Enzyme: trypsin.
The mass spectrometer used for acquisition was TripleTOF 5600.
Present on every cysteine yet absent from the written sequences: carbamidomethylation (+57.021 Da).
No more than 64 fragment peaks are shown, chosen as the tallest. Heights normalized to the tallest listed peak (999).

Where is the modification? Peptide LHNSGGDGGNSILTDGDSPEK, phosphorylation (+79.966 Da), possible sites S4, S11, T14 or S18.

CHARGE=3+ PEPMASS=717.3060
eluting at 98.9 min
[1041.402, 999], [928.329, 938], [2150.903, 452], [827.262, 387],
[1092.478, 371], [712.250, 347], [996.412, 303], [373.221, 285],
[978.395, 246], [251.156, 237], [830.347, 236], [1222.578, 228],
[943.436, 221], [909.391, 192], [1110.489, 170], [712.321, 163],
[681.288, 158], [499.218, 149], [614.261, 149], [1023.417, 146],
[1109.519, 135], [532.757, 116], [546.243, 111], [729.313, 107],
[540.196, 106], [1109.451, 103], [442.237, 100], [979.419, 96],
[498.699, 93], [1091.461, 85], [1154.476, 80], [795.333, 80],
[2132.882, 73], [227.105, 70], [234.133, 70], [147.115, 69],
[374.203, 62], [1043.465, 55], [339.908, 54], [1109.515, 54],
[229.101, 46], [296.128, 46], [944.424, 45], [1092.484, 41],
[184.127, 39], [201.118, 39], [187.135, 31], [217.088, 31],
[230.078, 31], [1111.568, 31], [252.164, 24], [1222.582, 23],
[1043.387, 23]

The fragment evidence, y4 at 540.196 and y6 at 712.250, agrees with S18 but not with T14. Supporting ion data: y6 at 712.250, y8 at 928.329 and y9 at 1041.402. Fit: S18, not S11. ion(s): y6 at 712.250, y8 at 928.329 and y9 at 1041.402 | fits: S18 | does not fit: S4. The modification resides on S18; written in full, LHNSGGDGGNSILTDGDS[+79.9663]PEK.

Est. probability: 99%
Explained peaks: y1 (147.115), internal GGD (230.078), y4-H3PO4 (442.237), y4 (540.196), b12-H2O++ (546.243), b7 (681.288), y6 (712.250), y7-H3PO4 (729.313), b9 (795.333), y8-H3PO4 (830.347), b10 (909.391), y8 (928.329), y9-H3PO4 (943.436), b11-H2O (978.395), b11 (996.412), y9-H2O (1023.417), y9 (1041.402), b12-NH3 (1092.478), b12 (1109.515), y10 (1154.476), b13 (1222.582)